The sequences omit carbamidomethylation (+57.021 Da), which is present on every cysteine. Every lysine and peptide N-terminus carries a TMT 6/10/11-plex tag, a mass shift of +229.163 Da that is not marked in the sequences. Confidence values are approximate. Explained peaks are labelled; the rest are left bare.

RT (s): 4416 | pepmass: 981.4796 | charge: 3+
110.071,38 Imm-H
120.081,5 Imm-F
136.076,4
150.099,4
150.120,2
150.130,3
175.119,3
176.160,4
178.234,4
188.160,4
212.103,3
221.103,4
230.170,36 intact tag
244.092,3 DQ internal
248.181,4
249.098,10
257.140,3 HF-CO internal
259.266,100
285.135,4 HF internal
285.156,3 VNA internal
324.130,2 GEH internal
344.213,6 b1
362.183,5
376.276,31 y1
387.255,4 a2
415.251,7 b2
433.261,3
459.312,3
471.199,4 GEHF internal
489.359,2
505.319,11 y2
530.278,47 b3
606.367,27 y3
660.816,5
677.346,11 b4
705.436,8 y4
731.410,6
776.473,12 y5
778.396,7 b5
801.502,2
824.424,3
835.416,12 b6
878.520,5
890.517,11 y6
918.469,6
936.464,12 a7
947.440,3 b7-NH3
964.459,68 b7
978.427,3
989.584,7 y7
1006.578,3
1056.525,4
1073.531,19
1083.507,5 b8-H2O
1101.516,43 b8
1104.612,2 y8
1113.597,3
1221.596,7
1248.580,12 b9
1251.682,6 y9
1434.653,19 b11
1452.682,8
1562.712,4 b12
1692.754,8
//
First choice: NAN(deam)FTGEHFADQEFDVNAVTEK
P(correct): 0.99
Formula: C124[13C]8H194N30[15N]2O44 | Calculated mass: 2941.4136 Da | Precursor mass error: +1.2 ppm | Matched intensity: 66% | Bonds covered: 20 of 21 | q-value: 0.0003 | Measured neutral mass: 2941.417 Da

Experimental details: Source species: Bacillus subtilis PY79. Conditions of this sample: strain: PY79; material: mature spores; extract: high pH reversed-phase peptide fraction; fraction: 2. Digestion was done with trypsin. MS instrument: Orbitrap Fusion.